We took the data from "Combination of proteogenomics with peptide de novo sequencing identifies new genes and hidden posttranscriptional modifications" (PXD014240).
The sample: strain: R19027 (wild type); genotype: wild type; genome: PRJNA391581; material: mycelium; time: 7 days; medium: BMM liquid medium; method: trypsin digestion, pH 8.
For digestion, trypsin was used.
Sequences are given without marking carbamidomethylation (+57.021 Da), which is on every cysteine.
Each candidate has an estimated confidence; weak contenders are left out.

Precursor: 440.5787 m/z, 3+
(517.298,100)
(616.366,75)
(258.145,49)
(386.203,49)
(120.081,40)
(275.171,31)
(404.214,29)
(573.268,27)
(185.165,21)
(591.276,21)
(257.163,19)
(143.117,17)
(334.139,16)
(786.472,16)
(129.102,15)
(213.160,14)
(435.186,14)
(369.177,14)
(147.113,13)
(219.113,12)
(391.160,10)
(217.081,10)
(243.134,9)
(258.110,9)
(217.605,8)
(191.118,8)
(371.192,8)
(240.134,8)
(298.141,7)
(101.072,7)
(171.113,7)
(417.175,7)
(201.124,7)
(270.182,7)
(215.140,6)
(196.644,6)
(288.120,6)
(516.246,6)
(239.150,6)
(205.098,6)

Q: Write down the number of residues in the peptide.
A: It has 12 residues.

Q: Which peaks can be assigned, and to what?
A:
147.11: y1
275.17: y2
404.21: y3
517.30: y4
616.37: y5
786.47: y7
219.11: b2
334.14: b3
435.19: b4
591.28: b6
129.10: y1-H2O
257.16: y2-H2O
258.15: y2-NH3
386.20: y3-H2O
417.18: b4-H2O
516.25: b5-H2O
573.27: b6-H2O
191.12: a2
143.12: int GI-CO
171.11: int GI
185.17: int IV-CO
201.12: int TV
213.16: int IV
215.14: int LE-CO
217.08: int DT
243.13: int LE
258.11: int EQ
270.18: int VGI
288.12: int ADT
371.19: int LEQ
101.07: imm(Q)
120.08: imm(F)

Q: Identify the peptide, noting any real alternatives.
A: {"FADTVGIVLEQK": "99%"}

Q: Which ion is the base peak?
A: m/z 517.298, ion y4, the last 4 residues (LEQK), charge 1+.

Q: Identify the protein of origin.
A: 3-hydroxyanthranilate 3,4-dioxygenase (BNA1, A0A8S8ZUR1), residues 97 to 108.